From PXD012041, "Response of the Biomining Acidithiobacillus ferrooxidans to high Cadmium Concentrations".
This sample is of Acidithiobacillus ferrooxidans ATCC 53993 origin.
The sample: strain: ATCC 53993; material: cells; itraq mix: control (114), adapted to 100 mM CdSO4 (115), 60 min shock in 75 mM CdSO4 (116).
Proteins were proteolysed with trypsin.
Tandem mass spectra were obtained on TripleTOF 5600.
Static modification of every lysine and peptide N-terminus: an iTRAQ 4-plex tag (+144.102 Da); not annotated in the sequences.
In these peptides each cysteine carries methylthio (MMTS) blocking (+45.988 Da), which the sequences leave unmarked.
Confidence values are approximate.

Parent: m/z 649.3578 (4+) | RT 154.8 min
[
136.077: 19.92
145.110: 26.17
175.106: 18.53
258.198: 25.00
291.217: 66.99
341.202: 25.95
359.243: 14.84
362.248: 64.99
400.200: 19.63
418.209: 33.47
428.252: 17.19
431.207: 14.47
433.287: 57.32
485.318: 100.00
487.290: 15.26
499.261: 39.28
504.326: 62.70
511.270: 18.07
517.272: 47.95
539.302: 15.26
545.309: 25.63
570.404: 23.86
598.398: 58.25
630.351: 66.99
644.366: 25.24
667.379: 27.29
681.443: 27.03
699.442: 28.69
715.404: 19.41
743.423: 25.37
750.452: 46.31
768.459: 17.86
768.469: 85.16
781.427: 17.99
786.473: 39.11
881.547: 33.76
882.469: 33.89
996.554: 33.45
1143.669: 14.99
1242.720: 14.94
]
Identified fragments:
485.32,b3
768.47,b6-H2O
291.22,y1
362.25,y2
504.33,y4
598.40,b4
433.29,y3
786.47,b6
882.47,y7
881.55,b7-H2O
699.44,b5
667.38,y5
681.44,b5-H2O
258.20,b1
570.40,a4
136.08,immonium Y
781.43,y6
487.29,y4-NH3
Proposed peptides: {"IINITSIVGVMGNAGQTNYAAAK": 0.99}
Chemical formula: C108[13C]6H192N30[15N]2O34S
Calculated mass: 2593.4141 Da
Bonds covered: 12 of 22
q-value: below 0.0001
Protein: 3-oxoacyl-[acyl-carrier-protein] reductase (fabG, A0A2W1K004)
Position in protein: 138-160
Protein's organism: Acidithiobacillus ferrooxidans